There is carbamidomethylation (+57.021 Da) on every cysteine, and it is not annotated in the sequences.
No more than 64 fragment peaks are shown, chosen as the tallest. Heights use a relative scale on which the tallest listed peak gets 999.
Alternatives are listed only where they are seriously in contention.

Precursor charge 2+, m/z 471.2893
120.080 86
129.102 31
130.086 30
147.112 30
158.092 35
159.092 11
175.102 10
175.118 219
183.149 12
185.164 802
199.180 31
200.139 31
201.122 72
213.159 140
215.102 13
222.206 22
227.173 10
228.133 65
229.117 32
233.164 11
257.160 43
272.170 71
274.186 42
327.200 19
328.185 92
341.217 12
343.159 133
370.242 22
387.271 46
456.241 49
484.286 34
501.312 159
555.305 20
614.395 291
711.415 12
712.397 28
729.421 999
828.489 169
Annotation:
175.12: y1 +R
274.19: y2 +V
387.27: y3 +L
501.31: y4 +N
614.40: y5 +I
729.42: y6 +D
828.49: y7 +V
213.16: b2 +LV
328.19: b3 +D
158.09: y1-NH3
257.16: y2-NH3
370.24: y3-NH3
484.29: y4-NH3
711.42: y6-H2O
712.40: y6-NH3
185.16: a2
200.14: int(IN-CO)
201.12: int(DI-CO)
215.10: int(VD)
228.13: int(IN)
229.12: int(DI)
327.20: int(NLV)
341.22: int(INL)
343.16: int(DIN)
456.24: int(DINL)
Likeliest peptide: LVDINLVR [99%]
Formula: C42H76N12O12
Calculated mass: 940.5706 Da
Share of listed intensity explained: 90%
Bond coverage: 7 of 7
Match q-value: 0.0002
Source protein: F-box only protein 38 (Fbxo38, Q8BMI0)

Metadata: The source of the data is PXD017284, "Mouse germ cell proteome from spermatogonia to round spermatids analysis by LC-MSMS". Species: Mus musculus. Experimental condition: material: male germ cells; fraction: fraction 4. The proteins underwent trypsin digestion. Precursors were fragmented using HCD; instrument: Q Exactive HF.